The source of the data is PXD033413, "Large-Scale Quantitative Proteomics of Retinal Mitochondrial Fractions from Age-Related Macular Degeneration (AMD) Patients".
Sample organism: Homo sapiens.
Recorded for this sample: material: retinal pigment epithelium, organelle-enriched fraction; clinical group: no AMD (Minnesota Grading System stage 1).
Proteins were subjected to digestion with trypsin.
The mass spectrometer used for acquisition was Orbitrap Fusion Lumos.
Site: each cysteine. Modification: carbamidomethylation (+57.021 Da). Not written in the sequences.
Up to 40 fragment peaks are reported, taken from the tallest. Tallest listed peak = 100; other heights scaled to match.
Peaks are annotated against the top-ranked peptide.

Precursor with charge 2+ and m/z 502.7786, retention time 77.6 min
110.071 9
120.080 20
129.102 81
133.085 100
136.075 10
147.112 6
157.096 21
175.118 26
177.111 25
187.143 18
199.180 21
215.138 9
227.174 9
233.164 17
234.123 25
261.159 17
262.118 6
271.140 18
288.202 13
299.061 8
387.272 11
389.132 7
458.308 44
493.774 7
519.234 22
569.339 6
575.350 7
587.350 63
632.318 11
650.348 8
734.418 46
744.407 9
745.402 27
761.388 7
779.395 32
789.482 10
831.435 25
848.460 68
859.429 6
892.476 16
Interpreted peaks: {"175.118": "y1 +R", "288.202": "y2 +L", "387.272": "y3 +V", "458.308": "y4 +A", "587.350": "y5 +E", "734.418": "y6 +F", "848.460": "y7 +N", "157.096": "b2 +GV", "271.140": "b3 +N", "569.339": "y5-H2O", "831.435": "y7-NH3", "129.102": "a2", "493.774": "parent-H2O++", "234.123": "internal NF-CO", "262.118": "internal NF", "120.080": "imm. F"}
Best candidate: GVNFEAVLR (near certain)
Mods: none
Molecular formula: C45H73N13O13
Mass error: -2.4 ppm
Cleavages seen: 7 of 8
Source protein: Transmembrane and coiled-coil domain-containing protein 3 (TMCO3, Q6UWJ1)
Protein positions: 211-219
Measured neutral mass: 1003.543 Da
Order taken from the database: G1-V2